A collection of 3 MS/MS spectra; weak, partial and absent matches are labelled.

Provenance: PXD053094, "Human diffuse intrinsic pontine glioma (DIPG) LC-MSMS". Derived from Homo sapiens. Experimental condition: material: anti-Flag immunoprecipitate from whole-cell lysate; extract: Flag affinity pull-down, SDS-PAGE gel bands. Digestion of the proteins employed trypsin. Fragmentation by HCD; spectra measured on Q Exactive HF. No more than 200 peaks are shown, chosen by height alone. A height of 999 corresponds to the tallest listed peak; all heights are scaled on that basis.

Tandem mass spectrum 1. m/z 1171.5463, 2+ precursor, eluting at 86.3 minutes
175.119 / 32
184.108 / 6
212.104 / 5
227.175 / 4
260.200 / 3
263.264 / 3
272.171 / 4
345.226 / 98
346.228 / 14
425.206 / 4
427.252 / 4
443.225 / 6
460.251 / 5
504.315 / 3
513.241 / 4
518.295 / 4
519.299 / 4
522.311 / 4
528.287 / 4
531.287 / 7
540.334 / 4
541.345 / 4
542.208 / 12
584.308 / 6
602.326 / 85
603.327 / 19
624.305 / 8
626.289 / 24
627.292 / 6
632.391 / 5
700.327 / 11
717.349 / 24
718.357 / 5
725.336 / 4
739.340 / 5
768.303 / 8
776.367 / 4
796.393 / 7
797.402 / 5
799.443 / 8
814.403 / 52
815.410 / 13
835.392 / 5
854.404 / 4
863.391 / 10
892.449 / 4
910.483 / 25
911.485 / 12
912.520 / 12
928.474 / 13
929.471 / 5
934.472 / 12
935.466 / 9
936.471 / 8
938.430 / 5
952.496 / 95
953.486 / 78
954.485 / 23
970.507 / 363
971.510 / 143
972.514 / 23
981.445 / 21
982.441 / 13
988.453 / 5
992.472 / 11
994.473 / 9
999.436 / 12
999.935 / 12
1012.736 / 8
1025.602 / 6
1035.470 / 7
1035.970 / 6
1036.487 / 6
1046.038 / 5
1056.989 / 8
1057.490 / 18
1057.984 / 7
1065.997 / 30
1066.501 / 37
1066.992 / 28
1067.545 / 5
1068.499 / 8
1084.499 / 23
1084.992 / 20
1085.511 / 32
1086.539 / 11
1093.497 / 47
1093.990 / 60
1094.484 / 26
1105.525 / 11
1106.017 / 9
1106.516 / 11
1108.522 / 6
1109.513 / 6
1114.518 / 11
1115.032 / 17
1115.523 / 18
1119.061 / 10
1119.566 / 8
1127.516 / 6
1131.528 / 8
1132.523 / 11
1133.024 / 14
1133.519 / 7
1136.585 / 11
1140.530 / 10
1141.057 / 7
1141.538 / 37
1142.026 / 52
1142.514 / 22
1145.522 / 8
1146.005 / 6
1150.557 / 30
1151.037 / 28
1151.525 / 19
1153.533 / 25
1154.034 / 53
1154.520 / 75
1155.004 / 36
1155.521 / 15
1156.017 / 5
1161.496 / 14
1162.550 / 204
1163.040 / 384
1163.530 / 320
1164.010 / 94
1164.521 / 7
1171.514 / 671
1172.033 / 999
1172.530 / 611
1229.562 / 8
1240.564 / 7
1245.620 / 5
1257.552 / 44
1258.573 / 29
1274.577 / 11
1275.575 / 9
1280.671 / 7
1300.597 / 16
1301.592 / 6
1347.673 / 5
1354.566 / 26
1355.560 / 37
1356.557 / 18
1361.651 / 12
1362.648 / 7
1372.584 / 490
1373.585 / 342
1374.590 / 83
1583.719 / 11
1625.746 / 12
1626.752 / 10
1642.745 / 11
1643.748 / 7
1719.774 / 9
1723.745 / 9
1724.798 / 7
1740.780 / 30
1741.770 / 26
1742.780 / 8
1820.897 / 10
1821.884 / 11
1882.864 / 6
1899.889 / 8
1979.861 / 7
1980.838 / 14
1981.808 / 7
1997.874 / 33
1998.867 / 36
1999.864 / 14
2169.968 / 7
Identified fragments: y1 +R 175.119, y3 +AV 345.226, y4 +D 460.251, y5 +A 531.287, y6 +A 602.326, y7 +D 717.349, y9 +PR 970.507, y12 +FED 1361.651, y19²⁺ 1065.997, y20²⁺ +P 1114.518, b2 +NP 212.104, b5 +PGF 513.241, b9 981.445, b11 +FE 1257.552, b12 +D 1372.584, b14 +PR 1625.746, b15 +D 1740.780, b17 +AA 1882.864, b18 +D 1997.874, b18²⁺ 999.436, b20²⁺ +AV 1084.499, y4-NH3 443.225, y6-H2O 584.308, y7-NH3 700.327, y9-H2O 952.496, y9-NH3 953.486, y10-NH3 1068.499, y19-H2O²⁺ 1056.989, y19-NH3²⁺ 1057.490, y20-H2O²⁺ 1105.525, b12-H2O 1354.566, b12-NH3 1355.560, b15-NH3 1723.745, b18-H2O 1979.861, b18-NH3 1980.838, a2 184.108, a11 1229.562, parent-H2O²⁺ 1162.550, parent-NH3²⁺ 1163.040, PRDAAD internal 626.289, y3+i 346.228, y6+i 603.327, PRDAAD internal+i 627.292, y7+i 718.357, y9-NH3+i 954.485, y9+i 971.510, y9+2i 972.514, b9+i 982.441, b18²⁺+i 999.935, y19-NH3²⁺+i 1057.984, y19²⁺+i 1066.501, b20²⁺+i 1084.992, b12-NH3+i 1356.557, y12+i 1362.648, b12+i 1373.585, b12+2i 1374.590, b14+i 1626.752, b15+i 1741.770, b15+2i 1742.780, b18+i 1998.867, b18+2i 1999.864
Sequence: NPPGFAFVEFEDPRDAADAVR + a sodium ion in place of a proton (+21.982 Da) (site open) (highly likely, 90%)

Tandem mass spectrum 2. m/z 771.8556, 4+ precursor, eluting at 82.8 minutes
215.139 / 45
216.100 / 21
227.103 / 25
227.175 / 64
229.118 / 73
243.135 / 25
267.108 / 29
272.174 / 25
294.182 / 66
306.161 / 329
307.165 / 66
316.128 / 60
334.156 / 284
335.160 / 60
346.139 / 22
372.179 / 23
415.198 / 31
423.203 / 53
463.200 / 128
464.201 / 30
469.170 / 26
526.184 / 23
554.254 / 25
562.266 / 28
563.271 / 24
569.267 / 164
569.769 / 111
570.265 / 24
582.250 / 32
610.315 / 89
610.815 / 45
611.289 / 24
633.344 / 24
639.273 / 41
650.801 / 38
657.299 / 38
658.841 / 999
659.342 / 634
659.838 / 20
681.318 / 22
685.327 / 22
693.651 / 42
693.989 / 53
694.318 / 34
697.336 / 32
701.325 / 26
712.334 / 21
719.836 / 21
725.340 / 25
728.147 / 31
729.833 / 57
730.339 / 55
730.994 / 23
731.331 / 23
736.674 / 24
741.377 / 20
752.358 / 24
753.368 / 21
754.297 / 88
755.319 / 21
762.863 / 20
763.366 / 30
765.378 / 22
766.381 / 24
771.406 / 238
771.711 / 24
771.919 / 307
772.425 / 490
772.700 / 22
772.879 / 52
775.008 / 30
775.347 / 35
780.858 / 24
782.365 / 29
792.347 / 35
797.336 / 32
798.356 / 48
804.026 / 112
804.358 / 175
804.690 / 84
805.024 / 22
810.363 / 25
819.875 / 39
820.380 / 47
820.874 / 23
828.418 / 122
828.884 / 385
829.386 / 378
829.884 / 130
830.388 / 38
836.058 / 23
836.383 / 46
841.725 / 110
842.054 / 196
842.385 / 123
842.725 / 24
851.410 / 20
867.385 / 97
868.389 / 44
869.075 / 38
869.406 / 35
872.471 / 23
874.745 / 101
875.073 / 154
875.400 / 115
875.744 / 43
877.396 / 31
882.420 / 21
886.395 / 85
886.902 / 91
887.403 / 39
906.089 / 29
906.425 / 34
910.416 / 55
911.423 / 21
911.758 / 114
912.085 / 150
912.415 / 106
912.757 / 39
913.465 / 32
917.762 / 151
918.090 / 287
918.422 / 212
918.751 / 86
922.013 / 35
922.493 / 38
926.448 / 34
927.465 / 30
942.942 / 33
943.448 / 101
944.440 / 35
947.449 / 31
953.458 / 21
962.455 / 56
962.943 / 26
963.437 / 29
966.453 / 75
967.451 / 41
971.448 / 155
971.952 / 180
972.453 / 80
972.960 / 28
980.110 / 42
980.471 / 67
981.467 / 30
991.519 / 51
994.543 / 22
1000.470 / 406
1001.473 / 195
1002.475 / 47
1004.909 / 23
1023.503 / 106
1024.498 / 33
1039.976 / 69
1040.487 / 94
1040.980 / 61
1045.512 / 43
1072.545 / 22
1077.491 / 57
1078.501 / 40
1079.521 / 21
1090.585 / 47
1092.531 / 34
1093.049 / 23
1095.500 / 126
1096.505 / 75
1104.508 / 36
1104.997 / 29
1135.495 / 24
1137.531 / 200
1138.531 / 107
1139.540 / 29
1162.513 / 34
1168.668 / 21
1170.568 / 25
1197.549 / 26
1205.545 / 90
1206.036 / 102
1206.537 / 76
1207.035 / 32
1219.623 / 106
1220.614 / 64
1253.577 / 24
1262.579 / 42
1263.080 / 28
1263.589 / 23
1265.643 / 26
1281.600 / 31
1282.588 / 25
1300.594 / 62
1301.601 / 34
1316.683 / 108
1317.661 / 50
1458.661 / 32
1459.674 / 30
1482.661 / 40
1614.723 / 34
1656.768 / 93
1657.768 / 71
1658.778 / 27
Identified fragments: y6 741.377, y7 +S 828.418, y8 +D 943.448, y9 +G 1000.470, y10 +H 1137.531, y10²⁺ 569.267, y11 +Y 1300.594, y11²⁺ 650.801, y12²⁺ +T 701.325, y13 +G 1458.661, y13²⁺ 729.833, y15 +PT 1656.768, y15²⁺ 828.884, y16²⁺ +D 886.395, y17²⁺ +I 942.942, y18²⁺ +G 971.448, y19²⁺ +H 1039.976, y19³⁺ 693.651, y20²⁺ +E 1104.508, y20³⁺ 736.674, y21³⁺ +D 775.008, y22²⁺ +S 1205.545, y22³⁺ 804.026, y23³⁺ +I 841.725, y24³⁺ +V 874.745, y25³⁺ +E 917.762, b2 +FW 334.156, b3 +E 463.200, b4 +V 562.266, b7 +ISD 877.396, b11²⁺ 657.299, b13²⁺ +DP 763.366, y11-H2O 1282.588, y15-H2O²⁺ 819.875, y15-NH3²⁺ 820.380, y18-H2O²⁺ 962.455, y18-NH3²⁺ 962.943, y20-H2O²⁺ 1095.500, y23-NH3²⁺ 1253.577, a2 306.161, EV internal 229.118, EH internal 267.108, WE internal 316.128, WEV internal 415.198, SDEH internal 469.170, a2+i 307.165, b2+i 335.160, b3+i 464.201, y10²⁺+i 569.769, y19³⁺+i 693.989, y19³⁺+2i 694.318, y13²⁺+i 730.339, y21³⁺+i 775.347, y22³⁺+i 804.358, y22³⁺+2i 804.690, y22³⁺+3i 805.024, y15-NH3²⁺+i 820.874, y15²⁺+i 829.386, y15²⁺+2i 829.884, y15²⁺+3i 830.388, y23³⁺+i 842.054, y23³⁺+2i 842.385, y23³⁺+3i 842.725, y24³⁺+i 875.073, y24³⁺+2i 875.400, y16²⁺+i 886.902, y16²⁺+2i 887.403, y25³⁺+i 918.090, y25³⁺+2i 918.422, y25³⁺+3i 918.751, y18-NH3²⁺+i 963.437, y18²⁺+i 971.952, y18²⁺+2i 972.453, y18²⁺+3i 972.960, y9+i 1001.473, y9+2i 1002.475, y10+i 1138.531, y10+2i 1139.540, y22²⁺+i 1206.036, y22²⁺+2i 1206.537, y22²⁺+3i 1207.035, y11+i 1301.601, y13+i 1459.674, y15+i 1657.768, y15+2i 1658.778
Sequence: FWEVISDEHGIDPTGTYHGDSD(-18.01)LQLDR (less likely, 35%); FWEVISDEHGIDPTGTYHGDSDLQLD(-18.01)R (less likely, 35%); FWEVISDEHGIDPTGTYHGDS(-18.01)DLQLDR (less likely, 15%)

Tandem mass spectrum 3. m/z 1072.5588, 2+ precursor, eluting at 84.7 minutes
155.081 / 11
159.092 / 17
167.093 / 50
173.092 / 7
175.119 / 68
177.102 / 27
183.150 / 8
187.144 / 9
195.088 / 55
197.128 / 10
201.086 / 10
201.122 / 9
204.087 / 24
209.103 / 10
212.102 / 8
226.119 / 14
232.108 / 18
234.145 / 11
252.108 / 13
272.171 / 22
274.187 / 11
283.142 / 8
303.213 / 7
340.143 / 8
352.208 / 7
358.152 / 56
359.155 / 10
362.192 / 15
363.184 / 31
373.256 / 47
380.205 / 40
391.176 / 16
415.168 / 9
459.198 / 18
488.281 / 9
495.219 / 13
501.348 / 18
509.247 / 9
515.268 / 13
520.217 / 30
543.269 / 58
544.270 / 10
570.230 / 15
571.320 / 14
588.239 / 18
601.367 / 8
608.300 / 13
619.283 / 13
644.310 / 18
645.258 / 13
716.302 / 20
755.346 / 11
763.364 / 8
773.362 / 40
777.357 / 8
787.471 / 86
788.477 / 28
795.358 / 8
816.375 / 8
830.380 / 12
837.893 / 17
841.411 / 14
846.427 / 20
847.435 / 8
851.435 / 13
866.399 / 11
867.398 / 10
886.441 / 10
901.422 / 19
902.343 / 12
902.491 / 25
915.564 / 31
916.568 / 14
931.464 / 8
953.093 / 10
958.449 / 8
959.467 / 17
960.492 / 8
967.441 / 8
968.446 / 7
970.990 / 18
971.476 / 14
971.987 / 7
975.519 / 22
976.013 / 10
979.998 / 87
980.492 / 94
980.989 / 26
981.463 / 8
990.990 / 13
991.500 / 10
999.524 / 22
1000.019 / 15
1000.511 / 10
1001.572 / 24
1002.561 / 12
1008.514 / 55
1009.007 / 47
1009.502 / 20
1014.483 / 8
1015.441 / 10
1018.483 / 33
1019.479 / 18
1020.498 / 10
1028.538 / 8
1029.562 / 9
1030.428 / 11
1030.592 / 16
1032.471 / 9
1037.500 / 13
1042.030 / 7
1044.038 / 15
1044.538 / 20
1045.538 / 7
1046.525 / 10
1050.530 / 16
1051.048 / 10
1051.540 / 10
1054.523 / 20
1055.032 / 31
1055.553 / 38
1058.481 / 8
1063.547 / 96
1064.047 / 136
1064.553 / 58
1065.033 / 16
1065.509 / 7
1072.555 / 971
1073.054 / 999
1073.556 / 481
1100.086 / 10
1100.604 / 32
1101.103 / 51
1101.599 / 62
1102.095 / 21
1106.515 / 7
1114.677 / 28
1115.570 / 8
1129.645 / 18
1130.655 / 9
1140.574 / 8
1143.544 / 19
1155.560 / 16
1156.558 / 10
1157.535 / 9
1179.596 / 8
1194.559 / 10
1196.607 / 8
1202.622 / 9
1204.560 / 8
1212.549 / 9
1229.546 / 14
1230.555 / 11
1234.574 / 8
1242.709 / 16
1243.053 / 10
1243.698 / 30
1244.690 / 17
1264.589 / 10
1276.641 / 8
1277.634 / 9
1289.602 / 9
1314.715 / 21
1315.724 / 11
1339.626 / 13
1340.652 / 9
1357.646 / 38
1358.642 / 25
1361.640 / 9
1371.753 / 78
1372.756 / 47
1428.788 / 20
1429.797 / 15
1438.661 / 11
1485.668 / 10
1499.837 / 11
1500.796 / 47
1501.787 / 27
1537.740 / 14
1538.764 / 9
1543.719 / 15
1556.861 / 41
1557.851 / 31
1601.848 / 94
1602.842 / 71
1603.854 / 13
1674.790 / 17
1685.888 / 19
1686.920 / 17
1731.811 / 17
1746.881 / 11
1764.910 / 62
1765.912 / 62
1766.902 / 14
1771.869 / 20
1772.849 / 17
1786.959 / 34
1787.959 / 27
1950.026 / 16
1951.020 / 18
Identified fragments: y2 +RK 303.213, y4 +VV 501.348, y8 915.564, y9 +D 1030.592, y10 +V 1129.645, y12 +E(+57.02)L 1428.788, y13 +A 1499.837, y14 +G 1556.861, y15 +E 1685.888, y16 +T 1786.959, y17 +Y 1950.026, y17²⁺ 975.519, y18²⁺ +H 1044.038, b2 +GH 195.088, b3 +Y 358.152, b4 +T 459.198, b5 +E 588.239, b6 +G 645.258, b7 +A 716.302, b9 +E(+57.02)L 1015.441, b11 +VD 1229.546, b3-H2O 340.143, b5-H2O 570.230, b18-NH3²⁺ 990.990, a2 167.093, parent-H2O²⁺ 1063.547, parent²⁺ 1072.555, TEGA internal 359.155, y8+i 916.568, y17²⁺+i 976.013, b18-NH3²⁺+i 991.500, y18²⁺+i 1044.538, parent-H2O²⁺+i 1064.047, parent-H2O²⁺+2i 1064.553, parent²⁺+i 1073.054, parent²⁺+2i 1073.556, y10+i 1130.655, b11+i 1230.555, y12+i 1429.797, y14+i 1557.851, y16+i 1787.959, y17+i 1951.020
Sequence: GHYTEGAE(+57.02)LVDSVLDVVRK (more likely than not, 75%)